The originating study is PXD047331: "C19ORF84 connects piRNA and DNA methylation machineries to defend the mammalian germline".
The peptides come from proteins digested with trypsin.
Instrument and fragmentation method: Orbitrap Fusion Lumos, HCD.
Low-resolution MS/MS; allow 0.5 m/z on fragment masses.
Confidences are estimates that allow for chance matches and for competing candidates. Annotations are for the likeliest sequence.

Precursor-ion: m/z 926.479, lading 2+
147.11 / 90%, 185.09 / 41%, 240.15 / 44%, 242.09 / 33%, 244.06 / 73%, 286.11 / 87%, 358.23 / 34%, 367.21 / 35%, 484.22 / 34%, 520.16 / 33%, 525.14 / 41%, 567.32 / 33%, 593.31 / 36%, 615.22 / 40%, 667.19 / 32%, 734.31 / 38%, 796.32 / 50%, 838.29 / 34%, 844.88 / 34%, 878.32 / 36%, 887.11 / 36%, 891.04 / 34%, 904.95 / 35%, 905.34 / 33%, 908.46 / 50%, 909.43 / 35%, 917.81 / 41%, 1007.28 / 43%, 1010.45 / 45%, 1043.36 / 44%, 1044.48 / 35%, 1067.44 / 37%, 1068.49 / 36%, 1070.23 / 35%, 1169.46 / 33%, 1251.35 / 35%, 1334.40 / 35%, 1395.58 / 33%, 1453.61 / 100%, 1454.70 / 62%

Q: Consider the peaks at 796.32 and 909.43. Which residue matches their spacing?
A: Gap of 113.11 observed, consistent with residue mass 113.08 for leucine or isoleucine (L/I).

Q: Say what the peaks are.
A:
147.11  y1
244.06  y2
520.16  y4
796.32  y6
909.43  y7
1453.61  y13
891.04  y16++
286.11  b3
1454.70  y13 isotope

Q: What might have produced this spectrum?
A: ADVLGDDGSLLFEYLPK (90%)

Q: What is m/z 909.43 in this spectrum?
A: m/z 909.43: y7, the last 7 residues (LFEYLPK), charge 1+.